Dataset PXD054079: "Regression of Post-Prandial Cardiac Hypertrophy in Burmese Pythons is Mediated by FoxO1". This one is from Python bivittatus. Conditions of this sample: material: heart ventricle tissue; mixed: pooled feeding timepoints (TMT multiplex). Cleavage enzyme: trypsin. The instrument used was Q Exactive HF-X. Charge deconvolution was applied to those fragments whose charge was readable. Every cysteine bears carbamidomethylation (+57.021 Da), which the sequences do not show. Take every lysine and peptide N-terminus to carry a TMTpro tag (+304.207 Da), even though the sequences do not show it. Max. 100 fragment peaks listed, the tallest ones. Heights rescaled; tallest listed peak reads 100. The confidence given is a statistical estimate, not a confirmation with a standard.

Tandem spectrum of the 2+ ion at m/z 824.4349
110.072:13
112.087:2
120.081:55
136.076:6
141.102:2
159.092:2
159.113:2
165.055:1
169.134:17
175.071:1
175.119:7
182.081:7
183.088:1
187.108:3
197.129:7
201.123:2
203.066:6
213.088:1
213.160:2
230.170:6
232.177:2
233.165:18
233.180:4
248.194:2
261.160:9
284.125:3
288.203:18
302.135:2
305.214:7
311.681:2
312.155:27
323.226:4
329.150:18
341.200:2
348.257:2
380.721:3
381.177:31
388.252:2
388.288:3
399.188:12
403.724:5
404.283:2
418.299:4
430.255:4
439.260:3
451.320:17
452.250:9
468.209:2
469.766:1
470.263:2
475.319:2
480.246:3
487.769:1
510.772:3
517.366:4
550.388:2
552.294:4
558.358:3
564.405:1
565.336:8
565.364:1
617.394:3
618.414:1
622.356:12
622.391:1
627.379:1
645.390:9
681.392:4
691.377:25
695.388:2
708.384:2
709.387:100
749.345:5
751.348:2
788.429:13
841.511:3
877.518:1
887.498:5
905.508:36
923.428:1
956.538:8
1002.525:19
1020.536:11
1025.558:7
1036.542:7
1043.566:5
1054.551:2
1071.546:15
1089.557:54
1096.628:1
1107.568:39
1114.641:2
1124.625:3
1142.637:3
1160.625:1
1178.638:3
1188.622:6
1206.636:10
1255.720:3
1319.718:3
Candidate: M[Oxidation]LGSPVDSVLFY [0.99]
Modifications: oxidation on M1; Calculated mass: 1646.8550 Da; Error: +0.1 ppm; Explained intensity: 72%; Backbone bonds with an ion: 10 of 11; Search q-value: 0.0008; From protein: Catenin beta-1 (CTNNB1, A0A9F2Q4H9); Position in protein: 243-254; Taxon: Python bivittatus; Order not shown by the fragments: P5-V6
Annotation: 182.081 y1; 329.150 y2; 452.250 b1; 565.336 b2; 622.356 b3; 709.387 b4; 905.508 b6; 1020.536 b7; 1107.568 b8; 1206.636 b9; 1319.718 b10; 558.358 b3-CH4SO; 645.390 b4-CH4SO; 691.377 b4-H2O; 788.429 b5-H2O; 841.511 b6-CH4SO; 887.498 b6-H2O; 956.538 b7-CH4SO; 1002.525 b7-H2O; 1043.566 b8-CH4SO; 1089.557 b8-H2O; 1142.637 b9-CH4SO; 1188.622 b9-H2O; 1255.720 b10-CH4SO; 681.392 a4; 877.518 a6; 1178.638 a9; 159.113 internal SV-CO; 169.134 internal PV-CO; 175.071 internal DS-CO; 187.108 internal SV; 197.129 internal PV; 203.066 internal DS; 213.160 internal VL; 233.165 internal LF-CO; 261.160 internal LF; 284.125 internal VDS-H2O; 302.135 internal VDS; 312.155 internal PVD; 399.188 internal SPVD; 120.081 immonium F; 136.076 immonium Y; 305.214 intact tag